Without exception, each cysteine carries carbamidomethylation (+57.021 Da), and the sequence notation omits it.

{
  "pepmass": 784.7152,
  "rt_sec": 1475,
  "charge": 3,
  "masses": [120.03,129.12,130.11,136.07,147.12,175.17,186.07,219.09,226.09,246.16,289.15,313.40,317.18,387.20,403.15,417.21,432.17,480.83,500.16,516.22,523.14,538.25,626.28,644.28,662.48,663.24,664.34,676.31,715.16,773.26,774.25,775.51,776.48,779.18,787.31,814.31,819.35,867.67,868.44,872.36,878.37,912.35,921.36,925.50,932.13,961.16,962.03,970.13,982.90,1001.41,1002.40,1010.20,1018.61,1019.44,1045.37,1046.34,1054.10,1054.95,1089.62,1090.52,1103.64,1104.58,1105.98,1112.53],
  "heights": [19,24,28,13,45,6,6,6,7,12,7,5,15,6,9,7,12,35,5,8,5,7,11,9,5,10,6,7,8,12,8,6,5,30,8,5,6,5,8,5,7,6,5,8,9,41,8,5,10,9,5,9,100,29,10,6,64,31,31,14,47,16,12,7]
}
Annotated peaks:
b18++	1018.61
b19++	1054.10
b20++	1103.64
y1	147.12
b17++	961.16
y9++	480.83
y20-H2O++	1089.62
y1-NH3	130.11
a1	129.12
immonium F	120.03
y3	317.18
y2	246.16
y4	432.17
b7	773.26
b6	626.28
b9	1001.41
b7 isotope	774.25
y12++	676.31
a2	186.07
b7++	387.20
b9 isotope	1002.40
Top candidate: RGPPFAFVEFEDARDADDAVK, probability 0.99
PTMs: none; Bonds covered: 8 of 20; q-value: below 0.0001; Protein: LD40489p (SF2, Q9V3W7); Position in protein: 42-62; Organism: Drosophila melanogaster; Order taken from the database: R1-A6, V8-E9, F10-D12, A13-D17

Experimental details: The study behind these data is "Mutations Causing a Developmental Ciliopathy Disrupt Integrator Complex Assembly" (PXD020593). Species listed for the study: Drosophila melanogaster and Homo sapiens. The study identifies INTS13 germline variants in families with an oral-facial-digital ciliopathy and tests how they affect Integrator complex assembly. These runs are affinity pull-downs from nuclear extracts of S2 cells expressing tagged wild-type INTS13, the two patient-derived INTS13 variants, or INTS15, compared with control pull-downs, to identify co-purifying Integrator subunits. Sample details: strain: S2. Enzyme used for proteolysis: trypsin. Instrument: Orbitrap Fusion. Fragment masses are of low resolution, good to about 0.5 m/z.